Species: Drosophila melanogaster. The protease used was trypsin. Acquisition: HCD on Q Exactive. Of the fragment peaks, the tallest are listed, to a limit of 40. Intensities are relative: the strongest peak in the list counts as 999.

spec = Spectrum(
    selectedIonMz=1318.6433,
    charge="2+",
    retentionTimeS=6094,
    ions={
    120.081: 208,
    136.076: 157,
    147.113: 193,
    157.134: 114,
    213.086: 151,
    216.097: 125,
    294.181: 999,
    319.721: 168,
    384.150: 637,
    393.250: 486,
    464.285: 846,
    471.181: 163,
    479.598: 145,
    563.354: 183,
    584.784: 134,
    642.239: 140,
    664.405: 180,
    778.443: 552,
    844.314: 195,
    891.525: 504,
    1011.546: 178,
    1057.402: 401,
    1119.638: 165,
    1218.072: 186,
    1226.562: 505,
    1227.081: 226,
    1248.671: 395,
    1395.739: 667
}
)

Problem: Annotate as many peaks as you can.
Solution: 147.11: y1, 294.18: y2, 393.25: y3, 464.29: y4, 563.35: y5, 664.41: y6, 778.44: y7, 891.53: y8, 1119.64: y10, 1248.67: y11, 1395.74: y12, 1226.56: y23++, 1218.07: y23-NH3++, 157.13: a2, 213.09: PD internal, 216.10: NT internal, 384.15: PDGN internal, 471.18: PDGNS internal, 120.08: imm. F

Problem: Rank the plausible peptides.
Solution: ALPDGNSGNSDNVFEEVINTVAVFK
P(correct): 99%
Other candidates: none in contention

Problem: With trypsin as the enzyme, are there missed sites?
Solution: None present.

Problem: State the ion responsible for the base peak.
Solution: Ion y2 is the peak at m/z 294.181: the last 2 residues (FK), charge 1+.

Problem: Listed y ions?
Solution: y1, y2, y3, y4, y5, y6, y7, y8, y10, y11, y12 and y23.